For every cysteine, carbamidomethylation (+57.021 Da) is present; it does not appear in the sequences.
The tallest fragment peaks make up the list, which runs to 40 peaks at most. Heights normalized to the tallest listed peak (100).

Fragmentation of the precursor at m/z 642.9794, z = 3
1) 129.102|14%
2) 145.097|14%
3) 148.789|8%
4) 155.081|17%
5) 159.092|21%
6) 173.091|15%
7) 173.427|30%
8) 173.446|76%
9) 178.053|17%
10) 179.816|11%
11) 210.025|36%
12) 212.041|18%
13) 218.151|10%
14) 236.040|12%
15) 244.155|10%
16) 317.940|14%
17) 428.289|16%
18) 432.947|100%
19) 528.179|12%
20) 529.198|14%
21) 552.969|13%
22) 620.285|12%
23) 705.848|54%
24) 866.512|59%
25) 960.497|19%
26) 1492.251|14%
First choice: ATASWPESHSSAESAPLAK
Conf.: very likely, 90%
Modifications: none
Calculated monoisotopic mass: 1925.9119 Da
Cleavages seen: 5 of 18
Source protein: Lysine-specific demethylase 3B (Kdm3b, Q6ZPY7)
Neutral mass: 1925.916 Da
Residues whose order the peaks leave open: A1-T2, A3-W5, P6-H9, S10-A15, P16-L17, A18-K19
Assigned peaks:
129.102  y1-H2O
145.097  a2
155.081  b2-H2O
159.092  W immonium
173.091  b2
218.151  y2
428.289  y4
705.848  y14 2+
960.497  y10

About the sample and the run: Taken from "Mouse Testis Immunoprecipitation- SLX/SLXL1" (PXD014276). Sampled organism(s): Mus musculus. Sample details: material: testis lysate; treatment: SLX/SLXL1 antibody immunoprecipitation. The proteins had been digested by trypsin. Which fragmentation method? HCD.